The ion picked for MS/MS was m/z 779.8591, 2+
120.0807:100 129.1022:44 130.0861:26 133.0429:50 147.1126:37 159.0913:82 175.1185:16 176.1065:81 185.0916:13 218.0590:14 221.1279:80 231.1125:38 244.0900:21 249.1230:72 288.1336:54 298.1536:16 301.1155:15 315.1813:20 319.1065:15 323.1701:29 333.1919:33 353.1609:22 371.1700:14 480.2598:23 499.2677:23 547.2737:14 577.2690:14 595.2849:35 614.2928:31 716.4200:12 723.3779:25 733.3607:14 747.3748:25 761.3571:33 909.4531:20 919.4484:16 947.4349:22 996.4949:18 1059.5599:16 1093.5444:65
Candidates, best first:
- FTGC(cam)PSWKDFWK: almost certain, 99%
Formula: C75H99N17O18S
Calculated monoisotopic mass: 1557.7075 Da
Intensity explained: 78%
Bonds covered: 9 of 11
Neutral mass: 1557.704 Da
Residues whose order the peaks leave open: F1-T2, G3-C4
Peak annotations: y1 at 147.1126 | y2 at 333.1919 | y3 at 480.2598 | y4 at 595.2849 | y5 at 723.3779 | y6 at 909.4531 | y7 at 996.4949 | y8 at 1093.5444 | y8^2+ at 547.2737 | b2 at 249.1230 | y1-18 at 129.1022 | y1-17 at 130.0861 | y2-18 at 315.1813 | y4-18 at 577.2690 | b2-18 at 231.1125 | b3-18 at 288.1336 | a2 at 221.1279 | int. PS at 185.0916 | int. GC(cam) at 218.0590 | int. TGC(cam) at 319.1065 | int. PSW-18 at 353.1609 | int. PSW at 371.1700 | int. PSWK at 499.2677 | int. PSWKD at 614.2928 | int. PSWKDF at 761.3571 | Imm-F at 120.0807 | Imm-C(cam) at 133.0429 | Imm-W at 159.0913

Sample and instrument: Fragmentation technique: HCD. The peptides are synthetic standards.